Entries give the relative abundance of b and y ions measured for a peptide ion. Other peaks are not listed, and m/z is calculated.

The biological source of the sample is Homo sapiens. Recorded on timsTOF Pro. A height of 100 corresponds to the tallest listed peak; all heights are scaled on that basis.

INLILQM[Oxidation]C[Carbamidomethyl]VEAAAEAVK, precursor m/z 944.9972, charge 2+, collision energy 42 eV
<pre>
peak 454.302 / 100 b4
peak 341.218 / 69 b3
peak 567.386 / 50 b5
peak 446.261 / 48 y4
peak 317.218 / 41 y3
peak 228.134 / 39 b2
peak 1322.608 / 38 y12
peak 659.372 / 34 y7
peak 1047.514 / 33 y10
peak 695.445 / 30 b6
peak 1101.579 / 29 b9
peak 1194.549 / 26 y11
peak 517.298 / 25 y5
peak 588.335 / 24 y6
peak 1002.511 / 22 b8
peak 842.480 / 21 b7
peak 1301.659 / 21 b11
peak 1230.622 / 13 b10
peak 1435.692 / 12 y13
peak 788.415 / 10 y8
peak 1548.776 / 5 y14
peak 887.483 / 5 y9
</pre>

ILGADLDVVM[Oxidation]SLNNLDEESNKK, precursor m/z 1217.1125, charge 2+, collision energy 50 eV
<pre>
peak 698.372 / 100 b7
peak 962.479 / 75 y8
peak 284.197 / 73 b3
peak 734.368 / 73 y6
peak 896.509 / 72 b9
peak 1076.522 / 64 y9
peak 797.440 / 52 b8
peak 1130.576 / 52 b11
peak 583.345 / 42 b6
peak 470.261 / 41 b5
peak 605.325 / 34 y5
peak 1043.544 / 34 b10
peak 1537.716 / 22 y13
peak 849.395 / 17 y7
peak 1390.681 / 17 y12
</pre>

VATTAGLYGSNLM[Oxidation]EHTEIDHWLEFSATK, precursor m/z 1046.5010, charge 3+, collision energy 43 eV
<pre>
peak 1181.044 / 100 y20++
peak 373.208 / 79 b4
peak 1262.576 / 77 y21++
peak 614.351 / 71 b7
peak 444.245 / 60 b5
peak 673.841 / 58 y11++
peak 857.415 / 51 y14++
peak 1347.629 / 50 y23++
peak 1152.534 / 49 y19++
peak 406.230 / 47 y4
peak 981.504 / 45 y8
peak 1010.470 / 43 b19++
peak 1383.147 / 43 y24++
peak 682.341 / 42 y6
peak 1484.195 / 42 y26++
peak 834.436 / 36 b9
peak 559.785 / 34 y9++
peak 1319.118 / 33 y22++
peak 921.936 / 32 y15++
peak 1035.510 / 32 b11
peak 1118.563 / 29 y9
peak 553.298 / 27 y5
peak 1496.195 / 26 b27++
peak 1109.018 / 25 y18++
peak 501.267 / 22 b6
peak 1051.996 / 22 y17++
peak 795.425 / 19 y7
peak 1233.590 / 18 y10
peak 777.414 / 17 b8
peak 1433.671 / 17 y25++
</pre>

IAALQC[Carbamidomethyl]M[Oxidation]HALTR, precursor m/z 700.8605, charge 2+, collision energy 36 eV
<pre>
peak 256.166 / 100 b3
peak 744.382 / 61 y6
peak 369.250 / 57 b4
peak 389.251 / 56 y3
peak 904.413 / 45 y7
peak 597.347 / 43 y5
peak 804.374 / 40 b7
peak 460.288 / 36 y4
peak 941.433 / 36 b8
peak 1032.471 / 24 y8
peak 1145.555 / 22 y9
peak 1125.554 / 18 b10
peak 497.308 / 17 b5
</pre>

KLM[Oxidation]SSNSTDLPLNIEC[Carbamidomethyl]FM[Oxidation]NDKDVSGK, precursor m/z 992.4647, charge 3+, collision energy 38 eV
<pre>
peak 291.166 / 100 y3
peak 390.235 / 86 y4
peak 709.353 / 75 b13++
peak 998.479 / 64 y17++
peak 563.286 / 61 b5
peak 779.847 / 55 y13++
peak 476.254 / 52 b4
peak 980.435 / 44 b9
peak 865.408 / 39 b8
peak 941.937 / 39 y16++
peak 1293.580 / 31 b22++
peak 677.329 / 30 b6
peak 1009.462 / 27 y9
peak 1093.519 / 14 b10
peak 1424.146 / 14 y25++
peak 389.222 / 11 b3
peak 1156.530 / 11 y10
</pre>

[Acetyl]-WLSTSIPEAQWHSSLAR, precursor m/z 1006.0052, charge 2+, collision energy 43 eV
<pre>
peak 533.304 / 100 y5
peak 617.293 / 96 b5
peak 429.213 / 86 b3
peak 730.377 / 72 b6
peak 670.363 / 68 y6
peak 1281.633 / 58 y11
peak 827.430 / 46 b7
peak 856.442 / 37 y7
peak 530.261 / 32 b4
peak 1394.718 / 29 y12
peak 1155.568 / 28 b10
peak 984.501 / 13 y8
</pre>

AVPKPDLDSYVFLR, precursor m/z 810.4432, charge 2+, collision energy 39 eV
<pre>
peak 784.435 / 100 y6
peak 1224.626 / 96 y10
peak 1352.721 / 50 y11
peak 1127.573 / 48 y9
peak 396.261 / 46 b4
peak 1449.774 / 46 y12
peak 268.166 / 45 b3
peak 288.203 / 43 y2
peak 435.271 / 43 y3
peak 1185.615 / 42 b11
peak 899.462 / 36 y7
peak 534.340 / 34 y4
peak 493.313 / 26 b5
peak 697.403 / 26 y5
peak 1012.546 / 25 y8
peak 1445.767 / 23 b13
peak 836.451 / 11 b8
</pre>

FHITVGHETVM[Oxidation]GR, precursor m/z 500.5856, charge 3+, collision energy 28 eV
<pre>
peak 285.135 / 100 b2
peak 501.245 / 91 y9++
peak 451.711 / 87 y8++
peak 579.292 / 66 y5
peak 676.841 / 62 y12++
peak 423.200 / 50 y7++
peak 499.266 / 45 b4
peak 398.219 / 43 b3
peak 598.335 / 42 b5
peak 379.176 / 40 y3
peak 845.393 / 35 y7
peak 232.140 / 33 y2
peak 461.233 / 31 b8++
peak 551.769 / 31 y10++
peak 655.356 / 30 b6
peak 708.334 / 30 y6
peak 902.415 / 27 y8
peak 1001.483 / 26 y9
peak 608.311 / 26 y11++
peak 478.244 / 16 y4
peak 561.291 / 8 b10++
</pre>

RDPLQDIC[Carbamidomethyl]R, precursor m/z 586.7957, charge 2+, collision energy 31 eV
<pre>
peak 725.358 / 100 b6
peak 448.234 / 78 y3
peak 482.272 / 78 b4
peak 272.135 / 62 b2
peak 691.319 / 56 y5
peak 901.456 / 54 y7
peak 610.331 / 43 b5
peak 1016.483 / 43 y8
peak 998.472 / 27 b8
peak 838.442 / 24 b7
</pre>

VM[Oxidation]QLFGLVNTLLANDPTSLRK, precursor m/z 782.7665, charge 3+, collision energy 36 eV
<pre>
peak 1050.594 / 100 y19++
peak 930.023 / 91 y17++
peak 701.430 / 88 y6
peak 1114.621 / 75 y10
peak 375.170 / 66 b3
peak 503.330 / 45 y4
peak 664.880 / 43 y12++
peak 247.111 / 43 b2
peak 827.978 / 41 y15++
peak 930.500 / 38 y8
peak 856.489 / 37 y16++
peak 351.219 / 34 y6++
peak 1001.537 / 34 y9
peak 721.902 / 33 y13++
peak 904.496 / 33 b8
peak 557.814 / 33 y10++
peak 692.344 / 32 b6
peak 416.298 / 31 y3
peak 614.356 / 28 y11++
peak 488.254 / 27 b4
peak 635.322 / 26 b5
peak 604.378 / 25 y5
peak 816.457 / 25 y7
peak 303.214 / 23 y2
peak 1442.796 / 20 y13
peak 805.428 / 19 b7
peak 1119.587 / 14 b10
peak 986.565 / 12 y18++
peak 1328.753 / 7 y12
peak 1227.706 / 5 y11
peak 1018.539 / 5 b9
</pre>

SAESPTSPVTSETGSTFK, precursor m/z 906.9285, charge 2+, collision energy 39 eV
<pre>
peak 660.284 / 100 b7
peak 288.119 / 80 b3
peak 294.181 / 79 y2
peak 375.151 / 79 b4
peak 539.282 / 62 y5
peak 573.251 / 59 b6
peak 1153.573 / 55 y11
peak 769.373 / 52 y7
peak 472.204 / 47 b5
peak 482.261 / 46 y4
peak 1240.606 / 44 y12
peak 1056.521 / 43 y10
peak 395.229 / 42 y3
peak 957.452 / 39 y9
peak 640.330 / 27 y6
peak 1274.575 / 23 b13
peak 856.405 / 21 y8
peak 1438.706 / 19 y14
peak 1341.653 / 18 y13
peak 1519.676 / 17 b16
peak 757.336 / 12 b8
peak 1173.527 / 9 b12
</pre>

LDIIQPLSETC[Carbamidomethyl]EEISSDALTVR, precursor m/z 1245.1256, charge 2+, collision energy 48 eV
<pre>
peak 455.286 / 100 b4
peak 342.202 / 87 b3
peak 583.345 / 71 b5
peak 793.482 / 60 b7
peak 1480.695 / 37 y13
peak 274.187 / 34 y2
peak 375.235 / 34 y3
peak 761.415 / 34 y7
peak 1009.556 / 30 b9
peak 1399.677 / 29 b12
peak 1090.574 / 26 y10
peak 848.447 / 22 y8
peak 674.383 / 19 y6
peak 880.514 / 18 b8
peak 559.356 / 15 y5
peak 1379.647 / 14 y12
peak 1270.635 / 14 b11
peak 680.398 / 6 b6
peak 1110.604 / 6 b10
peak 1528.720 / 6 b13
</pre>